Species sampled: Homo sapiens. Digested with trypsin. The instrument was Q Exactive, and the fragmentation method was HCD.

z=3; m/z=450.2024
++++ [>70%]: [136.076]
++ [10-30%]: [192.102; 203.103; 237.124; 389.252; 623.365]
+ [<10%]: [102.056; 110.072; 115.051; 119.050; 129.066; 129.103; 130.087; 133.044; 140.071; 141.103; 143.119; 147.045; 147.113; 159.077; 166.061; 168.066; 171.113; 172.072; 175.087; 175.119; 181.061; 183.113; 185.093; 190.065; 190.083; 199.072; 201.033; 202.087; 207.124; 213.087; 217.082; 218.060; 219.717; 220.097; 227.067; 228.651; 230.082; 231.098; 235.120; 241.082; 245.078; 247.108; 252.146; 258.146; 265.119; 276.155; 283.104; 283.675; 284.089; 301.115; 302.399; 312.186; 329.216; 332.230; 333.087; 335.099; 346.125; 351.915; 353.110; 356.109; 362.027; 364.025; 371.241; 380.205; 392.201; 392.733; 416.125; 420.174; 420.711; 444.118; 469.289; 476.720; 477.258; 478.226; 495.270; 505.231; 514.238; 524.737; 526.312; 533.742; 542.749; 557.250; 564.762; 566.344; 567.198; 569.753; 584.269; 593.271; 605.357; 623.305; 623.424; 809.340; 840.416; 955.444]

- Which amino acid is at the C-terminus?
  Lysine, i.e. K.

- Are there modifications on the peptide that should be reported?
  Yep: carbamidomethylation on C6 and a diglycine remnant of ubiquitin on K9.

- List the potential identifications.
  YTEDGC(+57.02)PHK(+114.04)K (secure, 99%)

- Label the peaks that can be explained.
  [(102.056, "imm E"), (110.072, "imm H"), (129.103, "y1-H2O"), (130.087, "y1-NH3"), (133.044, "imm C(cam)"), (136.076, "imm Y"), (147.113, "y1"), (190.065, "internal GC(+57.02)-CO"), (203.103, "internal TE-CO"), (207.124, "internal PH-CO"), (213.087, "internal TE-H2O"), (217.082, "internal ED-CO"), (218.060, "internal GC(+57.02)"), (227.067, "internal ED-H2O"), (231.098, "internal TE"), (235.120, "internal PH"), (237.124, "a2"), (245.078, "internal ED"), (247.108, "b2-H2O"), (265.119, "b2"), (312.186, "y4^2+"), (333.087, "internal DGC(+57.02)"), (346.125, "internal TED"), (371.241, "y2-H2O"), (380.205, "internal HK(+114.04)"), (389.252, "y2"), (392.201, "y5^2+"), (420.711, "y6^2+"), (477.258, "internal PHK(+114.04)"), (478.226, "y7^2+"), (526.312, "y3"), (533.742, "y8-H2O^2+"), (542.749, "y8^2+"), (584.269, "y9-H2O^2+"), (593.271, "y9^2+"), (605.357, "y4-H2O"), (623.365, "y4"), (840.416, "y6"), (955.444, "y7")]

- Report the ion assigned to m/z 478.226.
  That's y7^2+ at m/z 478.226, in other words the last 7 residues (DGCPHKK), charge 2+.

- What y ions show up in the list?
  y1, y2, y3, y4, y5, y6, y7, y8 and y9.

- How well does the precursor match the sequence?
  m/z (calc) = 450.2032; error = -1.8 ppm.

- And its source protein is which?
  DDB1- and CUL4-associated factor 10 (DCAF10, Q5QP82), residues 285 to 294.